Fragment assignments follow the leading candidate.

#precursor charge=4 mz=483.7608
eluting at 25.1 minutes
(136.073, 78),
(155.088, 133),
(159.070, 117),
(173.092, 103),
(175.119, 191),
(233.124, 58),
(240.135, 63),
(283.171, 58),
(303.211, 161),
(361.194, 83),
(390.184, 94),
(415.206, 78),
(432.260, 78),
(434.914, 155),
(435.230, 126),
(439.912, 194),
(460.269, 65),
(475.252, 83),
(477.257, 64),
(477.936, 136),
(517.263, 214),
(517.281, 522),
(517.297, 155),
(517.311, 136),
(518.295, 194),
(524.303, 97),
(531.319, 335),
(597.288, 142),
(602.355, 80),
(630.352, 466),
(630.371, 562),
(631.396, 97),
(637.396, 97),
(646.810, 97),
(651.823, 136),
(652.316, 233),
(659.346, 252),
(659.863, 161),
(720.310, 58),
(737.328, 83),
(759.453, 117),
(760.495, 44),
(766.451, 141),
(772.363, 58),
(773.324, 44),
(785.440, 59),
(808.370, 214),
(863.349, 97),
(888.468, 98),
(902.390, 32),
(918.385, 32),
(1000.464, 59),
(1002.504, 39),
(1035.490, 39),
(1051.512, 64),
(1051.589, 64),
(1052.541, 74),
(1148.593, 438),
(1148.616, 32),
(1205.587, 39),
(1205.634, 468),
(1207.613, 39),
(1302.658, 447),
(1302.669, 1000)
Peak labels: y1 +R = 175.119; y2 +K = 303.211; y3 +E = 432.260; y4 +V = 531.319; y7 +EEV = 888.468; y9 +PY = 1148.593; y10 +G = 1205.634; y11 +P = 1302.669; b3 +KPG = 283.171; b5 +AY = 517.281; b6 +L = 630.352; b12 = 1302.658; b12²⁺ = 651.823; y8-H2O²⁺ = 517.263; Imm-Y = 136.073
What it could be:
1) KPGAYLPGPYEEVVEKR 99%
PTMs: none | Molecular formula: C89H138N22O26 | Calculated mass: 1931.0153 Da | Error: -0.6 ppm | Share of listed intensity explained: 47% | Measured neutral mass: 1931.014 Da | Residues the ladder does not order: K1-G3, A4-Y5, P9-Y10

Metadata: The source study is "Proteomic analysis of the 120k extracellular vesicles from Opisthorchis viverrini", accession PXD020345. Source species: Opisthorchis viverrini. Sample details: material: 120k extracellular vesicles from adult worm excretory/secretory products; medium: RPMI 1640 with 1% glucose; extract: surface peptides (trypsin shaving). The proteins had been digested by trypsin. Analysis was carried out on TripleTOF 6600.